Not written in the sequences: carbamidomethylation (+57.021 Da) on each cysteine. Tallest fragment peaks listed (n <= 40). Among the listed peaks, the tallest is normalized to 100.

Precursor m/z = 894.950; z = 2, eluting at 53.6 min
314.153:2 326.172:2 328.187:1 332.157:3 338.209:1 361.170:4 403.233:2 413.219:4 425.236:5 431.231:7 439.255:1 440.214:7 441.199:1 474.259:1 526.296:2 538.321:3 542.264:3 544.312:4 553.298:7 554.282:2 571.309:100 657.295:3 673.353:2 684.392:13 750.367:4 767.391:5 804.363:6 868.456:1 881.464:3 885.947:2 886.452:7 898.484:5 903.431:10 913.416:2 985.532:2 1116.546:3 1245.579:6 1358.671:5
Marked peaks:
314.153 b3-H2O+
332.157 b3+
403.233 a4+
413.219 y3+
431.231 b4+
526.296 b5-H2O+
542.264 y4+
544.312 b5+
657.295 y5+
673.353 b6+
804.363 y6+
868.456 b8-H2O+
885.947 precursor-H2O++
886.452 b8+
903.431 y7+
985.532 b9+
1116.546 y9+
1245.579 y10+
1358.671 y11+
Assignment: (+26.02)-FGTVLENVVFDEHTR
Certainty: leaning, 80%
Not ruled out: other (doubtful, 20%)

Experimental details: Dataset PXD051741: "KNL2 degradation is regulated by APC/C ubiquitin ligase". Organism: Arabidopsis thaliana. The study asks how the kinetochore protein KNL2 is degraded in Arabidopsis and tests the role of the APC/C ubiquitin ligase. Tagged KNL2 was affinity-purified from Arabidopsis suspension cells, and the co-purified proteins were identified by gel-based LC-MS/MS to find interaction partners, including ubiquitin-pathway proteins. Experimental condition: extract: IgG bead affinity purification, in-gel tryptic digest. The protease here was trypsin. Measurements were performed with maXis as the instrument.